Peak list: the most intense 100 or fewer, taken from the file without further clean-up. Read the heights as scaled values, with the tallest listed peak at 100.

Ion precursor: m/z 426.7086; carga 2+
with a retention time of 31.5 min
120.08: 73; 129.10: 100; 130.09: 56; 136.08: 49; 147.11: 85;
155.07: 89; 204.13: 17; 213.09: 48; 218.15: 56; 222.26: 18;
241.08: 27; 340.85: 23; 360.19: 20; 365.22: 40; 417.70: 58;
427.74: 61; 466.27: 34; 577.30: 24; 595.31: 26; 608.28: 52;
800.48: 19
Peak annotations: 120.08 imm(F) | 129.10 y(1)-H2O | 130.09 y(1)-NH3 | 147.11 y(1) | 218.15 y(2) | 241.08 b(2)-NH3 | 365.22 y(3) | 417.70 parent-H2O++ | 466.27 y(4) | 577.30 y(5)-H2O | 595.31 y(5)
Sequence: QEETFAK (0.99)
Modifications: none | Formula: C37H57N9O14 | Theoretical neutral mass: 851.4025 Da | Error: +0.2 ppm | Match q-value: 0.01 | From protein: DNA repair protein complementing XP-C cells (XPC, Q01831) | Organism: Homo sapiens | Precursor neutral mass: 851.403 Da | Residues the ladder does not order: Q1-E2

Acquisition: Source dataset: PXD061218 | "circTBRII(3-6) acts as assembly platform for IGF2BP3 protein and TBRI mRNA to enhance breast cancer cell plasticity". The material is from Homo sapiens. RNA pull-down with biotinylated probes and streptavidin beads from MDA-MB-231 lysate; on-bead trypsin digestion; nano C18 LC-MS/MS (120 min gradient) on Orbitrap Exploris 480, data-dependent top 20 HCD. Recorded for this sample: strain: MDA-MB-231; material: cell lysate; extract: RNA pull-down with biotinylated antisense probe, on-bead tryptic digest. The enzyme used for digestion was trypsin. Spectra from Orbitrap Exploris 480, fragmentation method HCD.